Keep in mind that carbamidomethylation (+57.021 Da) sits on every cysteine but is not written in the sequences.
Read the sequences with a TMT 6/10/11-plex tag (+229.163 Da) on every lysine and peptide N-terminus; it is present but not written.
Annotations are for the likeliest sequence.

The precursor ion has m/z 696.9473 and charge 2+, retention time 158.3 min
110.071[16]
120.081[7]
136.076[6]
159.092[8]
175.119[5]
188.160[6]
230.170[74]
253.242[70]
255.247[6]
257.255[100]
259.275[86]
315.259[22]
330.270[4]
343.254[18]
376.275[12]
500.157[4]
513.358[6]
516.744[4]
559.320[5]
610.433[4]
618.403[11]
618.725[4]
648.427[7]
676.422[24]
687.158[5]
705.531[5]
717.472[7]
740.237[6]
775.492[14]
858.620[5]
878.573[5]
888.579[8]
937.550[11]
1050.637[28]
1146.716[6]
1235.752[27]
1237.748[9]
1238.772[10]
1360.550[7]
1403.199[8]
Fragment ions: y1 +K (376.275), y3 +IE (618.403), y4 +V (717.472), y6 +GY (937.550), y7 +L (1050.637), b1 +I (343.254), b3 +LG (513.358), b4 +Y (676.422), b5 +V (775.492), b6 +I (888.579), a1 (315.259), a4 (648.427), Y immonium (136.076), cleaved tag (230.170)
Proposed sequence: ILGYVIEK
Confidence: 99%
Molecular formula: C61[13C]8H115N11[15N]2O16; Mass error: +0.5 ppm; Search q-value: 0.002; Protein match: non-specific serine/threonine protein kinase (MGAL_10B021125, A0A8B6EEP5); Residues: 2398-2405; Organism: Mytilus galloprovincialis; Neutral mass: 1391.880 Da

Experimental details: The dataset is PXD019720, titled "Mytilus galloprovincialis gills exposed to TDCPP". Sample from Mytilus galloprovincialis. Conditions of this sample: run type: fraction series; material: gills; mixed conditions: control, solvent control (acetone) and TDCPP 10 µg/L at 7 and 28 days; extract: high pH reversed-phase peptide fraction; fraction: fraction 7. Protease used: trypsin. Instrument | LTQ Orbitrap Elite.